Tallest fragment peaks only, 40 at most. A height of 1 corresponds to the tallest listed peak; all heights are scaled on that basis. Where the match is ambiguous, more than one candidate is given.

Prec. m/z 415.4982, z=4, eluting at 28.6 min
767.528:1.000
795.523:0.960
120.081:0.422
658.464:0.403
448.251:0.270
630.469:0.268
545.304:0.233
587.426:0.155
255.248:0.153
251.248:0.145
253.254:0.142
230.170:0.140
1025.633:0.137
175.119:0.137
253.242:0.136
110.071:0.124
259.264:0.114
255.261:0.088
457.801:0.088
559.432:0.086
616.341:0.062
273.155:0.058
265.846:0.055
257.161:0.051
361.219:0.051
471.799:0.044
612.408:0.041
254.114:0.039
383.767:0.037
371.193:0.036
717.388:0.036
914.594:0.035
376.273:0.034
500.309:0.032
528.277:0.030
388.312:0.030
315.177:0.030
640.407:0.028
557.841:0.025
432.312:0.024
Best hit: (tmt)-K(tmt)AHFTAPSSVR
Est. probability: 0.99
Formula: C69[13C]8H125N19[15N]2O19
Calculated monoisotopic mass: 1657.9670 Da
Mass error: -2.0 ppm
Bonds covered: 9 of 10
Residues whose order the peaks leave open: S9-V10
Labelled peaks: 110.071 (imm. H) | 120.081 (imm. F) | 175.119 (y(1)) | 230.170 (intact tag) | 257.161 (y(2)-17) | 265.846 (b(3)(3+)) | 273.155 (y(5)(2+)) | 361.219 (y(3)) | 371.193 (internal-PSSV) | 448.251 (y(4)) | 471.799 (b(4)(2+)) | 528.277 (y(5)-17) | 545.304 (y(5)) | 557.841 (b(6)(2+)) | 559.432 (a(1)) | 587.426 (b(1)) | 616.341 (y(6)) | 630.469 (a(2)) | 658.464 (b(2)) | 717.388 (y(7)) | 767.528 (a(3)) | 795.523 (b(3)) | 1025.633 (b(5)-18)

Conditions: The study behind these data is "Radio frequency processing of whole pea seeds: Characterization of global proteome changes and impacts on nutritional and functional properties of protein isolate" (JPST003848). Organism(s): Lathyrus oleraceus subsp. oleraceus. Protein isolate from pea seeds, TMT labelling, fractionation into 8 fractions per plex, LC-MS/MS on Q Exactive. Experimental condition: material: seed protein isolate. Peptides were produced with trypsin as the protease. Note that the instrument was Q Exactive.